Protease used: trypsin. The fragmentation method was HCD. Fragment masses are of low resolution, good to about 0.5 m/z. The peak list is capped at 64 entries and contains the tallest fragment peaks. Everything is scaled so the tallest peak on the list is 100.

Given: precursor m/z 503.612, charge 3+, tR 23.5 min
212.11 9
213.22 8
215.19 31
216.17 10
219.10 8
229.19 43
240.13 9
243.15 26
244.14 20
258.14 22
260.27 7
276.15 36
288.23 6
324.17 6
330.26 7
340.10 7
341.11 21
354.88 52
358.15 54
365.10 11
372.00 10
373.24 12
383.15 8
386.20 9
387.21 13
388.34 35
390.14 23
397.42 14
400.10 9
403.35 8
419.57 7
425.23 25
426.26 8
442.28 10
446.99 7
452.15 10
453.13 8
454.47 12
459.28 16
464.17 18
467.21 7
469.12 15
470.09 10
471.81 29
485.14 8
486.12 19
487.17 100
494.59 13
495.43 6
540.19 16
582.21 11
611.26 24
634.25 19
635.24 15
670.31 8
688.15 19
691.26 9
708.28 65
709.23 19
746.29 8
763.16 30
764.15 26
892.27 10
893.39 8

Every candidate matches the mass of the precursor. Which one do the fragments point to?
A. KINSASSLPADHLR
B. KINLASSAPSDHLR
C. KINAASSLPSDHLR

A, namely KINSASSLPADHLR. How many b and y ions match? 13 for A, 10 for B and 9 for C.

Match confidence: high, 99%
Assignments:
mz,ion
288.23,y2
425.23,y3
540.19,y4
611.26,y5
708.28,y6
354.88,y6++
634.25,y12++
485.14,b10++
670.31,b7-H2O
691.26,y6-NH3 or y13++
426.26,y3 isotope
709.23,y6 isotope